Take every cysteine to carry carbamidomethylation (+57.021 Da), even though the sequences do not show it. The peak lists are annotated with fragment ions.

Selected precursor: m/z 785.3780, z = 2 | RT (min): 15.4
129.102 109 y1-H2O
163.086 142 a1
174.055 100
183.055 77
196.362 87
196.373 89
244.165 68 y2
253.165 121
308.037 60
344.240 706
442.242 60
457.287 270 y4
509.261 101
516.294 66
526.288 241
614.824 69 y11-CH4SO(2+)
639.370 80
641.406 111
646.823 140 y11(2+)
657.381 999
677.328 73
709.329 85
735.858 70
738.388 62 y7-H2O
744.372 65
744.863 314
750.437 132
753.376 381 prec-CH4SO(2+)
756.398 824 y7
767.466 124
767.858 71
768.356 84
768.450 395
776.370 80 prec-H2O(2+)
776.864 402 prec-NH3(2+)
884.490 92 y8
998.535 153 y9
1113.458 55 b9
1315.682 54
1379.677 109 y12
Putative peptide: W[Trp->Kynurenin]SFM[Oxidation]NKPSDGRPK, 90%
Modified residues: oxidation to kynurenine on W1 and oxidation on M4 | Chemical formula: C68H104N20O21S | Calculated monoisotopic mass: 1568.7406 Da | Precursor mass error: +0.6 ppm | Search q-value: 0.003 | Protein: NADH dehydrogenase [ubiquinone] flavoprotein 1, mitochondrial (NDUFV1, P49821) | Organism: Homo sapiens

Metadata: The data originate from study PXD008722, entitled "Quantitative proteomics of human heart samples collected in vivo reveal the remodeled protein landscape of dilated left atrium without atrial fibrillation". In terms of species, the sample is from Homo sapiens. For digestion, trypsin was used. Acquisition details: instrument Q Exactive, fragmentation HCD.